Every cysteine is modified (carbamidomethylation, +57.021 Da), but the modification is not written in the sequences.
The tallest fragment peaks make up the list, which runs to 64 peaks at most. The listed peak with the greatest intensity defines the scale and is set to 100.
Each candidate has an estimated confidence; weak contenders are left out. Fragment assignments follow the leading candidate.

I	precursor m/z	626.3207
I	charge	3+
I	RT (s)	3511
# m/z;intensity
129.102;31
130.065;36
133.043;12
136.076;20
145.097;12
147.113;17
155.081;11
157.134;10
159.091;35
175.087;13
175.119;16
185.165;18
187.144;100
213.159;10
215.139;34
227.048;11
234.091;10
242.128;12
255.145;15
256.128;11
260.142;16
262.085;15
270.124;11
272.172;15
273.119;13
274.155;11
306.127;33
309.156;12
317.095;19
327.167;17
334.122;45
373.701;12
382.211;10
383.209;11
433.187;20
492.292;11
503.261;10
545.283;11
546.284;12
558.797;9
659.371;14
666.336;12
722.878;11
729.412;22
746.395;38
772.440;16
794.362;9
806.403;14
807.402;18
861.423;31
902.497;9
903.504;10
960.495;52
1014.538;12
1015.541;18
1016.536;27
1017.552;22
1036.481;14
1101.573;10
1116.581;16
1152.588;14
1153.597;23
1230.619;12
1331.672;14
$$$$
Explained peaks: 129.10 (y(1)-H2O) | 133.04 (immonium C(cam)) | 147.11 (y(1)) | 159.09 (immonium W) | 270.12 (b(2)-CH4SO) | 273.12 (int. TNG) | 306.13 (a(2)) | 334.12 (b(2)) | 373.70 (y(6) 2+) | 433.19 (b(3)) | 503.26 (y(4)) | 546.28 (b(4)) | 558.80 (y(10) 2+) | 659.37 (y(5)) | 666.34 (y(12) 2+) | 722.88 (y(13) 2+) | 746.40 (y(6)) | 861.42 (y(7)) | 960.50 (y(8)) | 1016.54 (b(9)) | 1116.58 (y(10)) | 1230.62 (y(11)) | 1331.67 (y(12))
Putative peptide: M(ox)WVLTNGVVDSRPCVK [high]
Formula: C81H133N23O24S2 | Monoisotopic mass: 1875.9335 Da | Share of listed intensity explained: 41% | Bond coverage: 11 of 15 | Measured neutral mass: 1875.940 Da

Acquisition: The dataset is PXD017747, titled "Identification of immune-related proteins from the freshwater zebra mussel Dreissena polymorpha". Species sampled: Dreissena polymorpha. Digestion of the proteins employed trypsin. The instrument used was Q Exactive HF.